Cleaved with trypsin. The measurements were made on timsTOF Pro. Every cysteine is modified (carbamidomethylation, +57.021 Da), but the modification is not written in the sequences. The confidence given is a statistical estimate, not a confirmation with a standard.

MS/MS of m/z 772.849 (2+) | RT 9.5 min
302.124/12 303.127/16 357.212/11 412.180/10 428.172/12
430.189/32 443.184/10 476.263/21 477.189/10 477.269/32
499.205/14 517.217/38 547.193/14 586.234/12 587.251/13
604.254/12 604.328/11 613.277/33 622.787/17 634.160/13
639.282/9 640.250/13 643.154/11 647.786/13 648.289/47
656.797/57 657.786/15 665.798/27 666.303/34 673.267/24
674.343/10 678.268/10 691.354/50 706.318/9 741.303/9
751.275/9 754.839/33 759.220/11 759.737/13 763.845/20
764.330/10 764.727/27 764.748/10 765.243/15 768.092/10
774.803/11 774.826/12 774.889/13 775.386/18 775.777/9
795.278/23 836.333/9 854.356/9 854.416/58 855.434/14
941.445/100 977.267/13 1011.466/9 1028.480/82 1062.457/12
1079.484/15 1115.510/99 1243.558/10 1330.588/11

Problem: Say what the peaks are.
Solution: y4 (476.26), y5 +Q (604.33), y6 +S (691.35), y7 +Y (854.42), y8 +S (941.45), y9 +S (1028.48), y10 +S (1115.51), y11 +Q (1243.56), y12 +S (1330.59), y12(2+) (665.80), b4 (430.19), b5 +S (517.22), b6 +S (604.25), b8 +SY (854.36), y3-18 (357.21), y6-17 (674.34), y9-17 (1011.47), y11-18(2+) (613.28), y12-18(2+) (656.80), y13-18(2+) (706.32), b4-18 (412.18), b5-18 (499.21), b6-18 (586.23), b7-18 (673.27), b8-18 (836.33), precursor-18(2+) (763.85), precursor-17(2+) (764.33), int. SQS (303.13), y12(2+) M+1 (666.30)

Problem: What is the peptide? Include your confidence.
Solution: DVSQSSSYSQTEVK (99%)

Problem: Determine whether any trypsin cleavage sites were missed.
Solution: Zero missed sites.

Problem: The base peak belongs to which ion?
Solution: m/z 941.445 is labelled y8, which refers to the last 8 residues (SYSQTEVK), charge 1+.

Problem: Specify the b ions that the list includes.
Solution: b4, b5, b6 and b8.

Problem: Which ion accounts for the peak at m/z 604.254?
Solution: The peak at m/z 604.254 is the ion b6, which here means the first 6 residues (DVSQSS), charge 1+.